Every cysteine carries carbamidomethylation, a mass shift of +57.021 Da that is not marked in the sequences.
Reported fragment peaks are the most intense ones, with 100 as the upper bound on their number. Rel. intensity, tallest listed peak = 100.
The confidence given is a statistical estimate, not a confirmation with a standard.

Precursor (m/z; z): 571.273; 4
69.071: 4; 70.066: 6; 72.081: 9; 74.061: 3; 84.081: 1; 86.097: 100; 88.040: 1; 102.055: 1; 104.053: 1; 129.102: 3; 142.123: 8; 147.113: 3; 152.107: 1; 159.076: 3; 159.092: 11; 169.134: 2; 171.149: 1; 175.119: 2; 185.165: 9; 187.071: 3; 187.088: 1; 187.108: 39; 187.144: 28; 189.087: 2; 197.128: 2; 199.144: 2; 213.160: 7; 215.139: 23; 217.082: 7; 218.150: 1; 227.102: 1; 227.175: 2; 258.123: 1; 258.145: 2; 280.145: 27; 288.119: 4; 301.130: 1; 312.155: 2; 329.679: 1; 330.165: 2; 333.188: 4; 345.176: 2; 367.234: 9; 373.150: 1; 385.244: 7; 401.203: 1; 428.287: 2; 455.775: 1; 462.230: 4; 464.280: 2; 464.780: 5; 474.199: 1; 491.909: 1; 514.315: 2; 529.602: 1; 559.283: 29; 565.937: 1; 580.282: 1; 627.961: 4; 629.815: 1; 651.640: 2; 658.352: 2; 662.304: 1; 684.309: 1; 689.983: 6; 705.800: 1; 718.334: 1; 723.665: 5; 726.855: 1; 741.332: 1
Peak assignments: 175.12 [y1] | 333.19 [y3] | 462.23 [y4] | 559.28 [y5] | 280.15 [y5(2+)] | 658.35 [y6] | 329.68 [y6(2+)] | 580.28 [y10(2+)] | 629.82 [y11(2+)] | 726.86 [y13(2+)] | 565.94 [y15(3+)] | 627.96 [y16(3+)] | 651.64 [y17(3+)] | 689.98 [y18(3+)] | 723.67 [y19(3+)] | 215.14 [b2] | 330.17 [b3] | 401.20 [b4] | 197.13 [b2-H2O] | 312.16 [b3-H2O] | 187.14 [a2] | 159.08 [internal SA] | 187.07 [internal DA] | 189.09 [internal TD-CO] | 217.08 [internal TD] | 227.10 [internal PE] | 258.12 [internal AW] | 258.15 [internal KE] | 288.12 [internal TDA] | 301.13 [internal WN] | 373.15 [internal DAW] | 474.20 [internal TDAW] | 70.07 [immonium P] | 72.08 [immonium V] | 74.06 [immonium T] | 84.08 [immonium K-NH3] | 86.10 [immonium L/I] | 88.04 [immonium D] | 102.06 [immonium E] | 159.09 [immonium W]
Best match: ITDAWNEGHVKEEDVPESAR
Posterior probability: 0.99
Monoisotopic mass: 2281.0611 Da; Backbone bonds with an ion: 13 of 19; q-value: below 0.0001; Protein's organism: Cryptococcus neoformans; Neutral mass: 2281.063 Da

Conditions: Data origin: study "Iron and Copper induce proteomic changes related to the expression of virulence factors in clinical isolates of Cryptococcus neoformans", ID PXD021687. In terms of species, the sample is from Cryptococcus neoformans VNI. Sample conditions: strain: clinical isolate 2807 (VNI); material: cytoplasmic protein extract of yeast cells; medium: minimal medium. Enzymatic digestion was performed using trypsin. Mass spectrometer used: Q Exactive HF.